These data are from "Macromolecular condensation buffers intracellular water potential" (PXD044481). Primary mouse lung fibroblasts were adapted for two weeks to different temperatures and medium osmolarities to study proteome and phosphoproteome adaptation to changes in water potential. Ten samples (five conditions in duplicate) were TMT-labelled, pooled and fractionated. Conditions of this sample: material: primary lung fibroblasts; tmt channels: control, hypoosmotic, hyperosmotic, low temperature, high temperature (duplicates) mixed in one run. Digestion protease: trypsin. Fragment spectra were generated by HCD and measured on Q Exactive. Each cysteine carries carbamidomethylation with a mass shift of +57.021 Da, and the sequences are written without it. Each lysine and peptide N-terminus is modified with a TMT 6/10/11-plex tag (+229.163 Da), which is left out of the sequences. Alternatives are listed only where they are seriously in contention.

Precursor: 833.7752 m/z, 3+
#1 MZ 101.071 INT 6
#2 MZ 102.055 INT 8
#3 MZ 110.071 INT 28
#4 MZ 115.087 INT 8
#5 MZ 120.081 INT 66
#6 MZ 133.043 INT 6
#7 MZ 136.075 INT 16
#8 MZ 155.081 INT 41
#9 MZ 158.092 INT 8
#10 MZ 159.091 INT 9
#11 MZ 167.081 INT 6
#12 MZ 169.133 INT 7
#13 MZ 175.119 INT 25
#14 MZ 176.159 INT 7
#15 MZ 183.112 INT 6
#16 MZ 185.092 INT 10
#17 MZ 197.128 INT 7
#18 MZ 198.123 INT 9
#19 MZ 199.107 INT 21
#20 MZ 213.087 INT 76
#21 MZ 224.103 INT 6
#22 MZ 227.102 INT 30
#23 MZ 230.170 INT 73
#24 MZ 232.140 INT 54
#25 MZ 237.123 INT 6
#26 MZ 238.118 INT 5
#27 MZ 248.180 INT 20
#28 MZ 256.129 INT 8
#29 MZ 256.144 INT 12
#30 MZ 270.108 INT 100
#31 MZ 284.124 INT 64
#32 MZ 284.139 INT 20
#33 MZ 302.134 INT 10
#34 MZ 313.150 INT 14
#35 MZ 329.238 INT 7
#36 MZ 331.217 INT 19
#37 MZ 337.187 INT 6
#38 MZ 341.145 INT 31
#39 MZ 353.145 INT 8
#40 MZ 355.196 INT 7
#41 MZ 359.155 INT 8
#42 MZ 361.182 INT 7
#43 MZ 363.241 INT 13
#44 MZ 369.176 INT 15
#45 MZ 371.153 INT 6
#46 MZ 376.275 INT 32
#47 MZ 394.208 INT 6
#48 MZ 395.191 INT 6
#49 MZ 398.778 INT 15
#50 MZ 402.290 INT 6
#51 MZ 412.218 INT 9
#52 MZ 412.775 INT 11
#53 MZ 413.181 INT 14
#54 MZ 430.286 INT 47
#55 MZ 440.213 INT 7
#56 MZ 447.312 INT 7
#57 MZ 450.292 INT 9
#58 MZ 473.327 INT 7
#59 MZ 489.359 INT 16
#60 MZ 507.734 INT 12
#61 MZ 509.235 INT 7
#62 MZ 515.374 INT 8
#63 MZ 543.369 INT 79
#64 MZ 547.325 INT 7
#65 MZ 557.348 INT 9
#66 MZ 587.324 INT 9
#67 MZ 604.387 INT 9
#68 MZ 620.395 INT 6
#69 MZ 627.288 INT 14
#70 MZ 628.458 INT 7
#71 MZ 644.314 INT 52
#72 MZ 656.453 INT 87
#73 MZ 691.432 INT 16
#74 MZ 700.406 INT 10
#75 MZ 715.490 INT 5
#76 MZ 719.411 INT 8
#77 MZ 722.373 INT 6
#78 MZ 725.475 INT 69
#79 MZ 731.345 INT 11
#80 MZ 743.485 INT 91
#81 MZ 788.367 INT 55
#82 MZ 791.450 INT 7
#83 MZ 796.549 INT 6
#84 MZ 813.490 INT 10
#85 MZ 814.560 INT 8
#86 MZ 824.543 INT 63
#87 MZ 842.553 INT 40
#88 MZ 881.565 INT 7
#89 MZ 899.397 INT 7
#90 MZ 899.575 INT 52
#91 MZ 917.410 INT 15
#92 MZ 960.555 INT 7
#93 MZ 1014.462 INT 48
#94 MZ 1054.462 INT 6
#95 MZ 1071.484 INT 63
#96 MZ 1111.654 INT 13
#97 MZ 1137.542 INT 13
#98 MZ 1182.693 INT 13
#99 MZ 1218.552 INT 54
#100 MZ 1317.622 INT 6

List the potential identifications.
TVLLSVGPDAVFGPEGSPWEGR
Estimated confidence: firm

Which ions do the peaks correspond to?
y1 = 175.12, y2 = 232.14, y3 = 361.18, y5 = 644.31, y6 = 731.35, y7 = 788.37, y8 = 917.41, y9 = 1014.46, y9++ = 507.73, y10 = 1071.48, y11 = 1218.55, y12 = 1317.62, b1 = 331.22, b2 = 430.29, b3 = 543.37, b4 = 656.45, b5 = 743.49, b6 = 842.55, b7 = 899.58, b9 = 1111.65, b10 = 1182.69, y1-NH3 = 158.09, y5-NH3 = 627.29, y8-H2O = 899.40, y10-NH3 = 1054.46, b5-H2O = 725.48, b6-H2O = 824.54, b7-H2O = 881.57, a2 = 402.29, a3 = 515.37, a4 = 628.46, a5 = 715.49, a6 = 814.56, int(GP) = 155.08, int(SP-H2O) = 167.08, int(SP) = 185.09, int(PE-CO) = 199.11, int(PD) = 213.09, int(PE) = 227.10, int(PW-CO) = 256.14, int(GPD) = 270.11, int(PDA) = 284.12, int(PW) = 284.14, int(GPDA) = 341.15, int(VGPD) = 369.18, int(PEGS) = 371.15, int(PWE) = 413.18, Imm-E = 102.06, Imm-F = 120.08, Imm-W = 159.09, cleaved tag = 230.17

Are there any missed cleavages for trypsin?
No missed sites.

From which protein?
Immunoglobulin superfamily member 3 (Igsf3, Q6ZQA6), residues 1031 to 1052.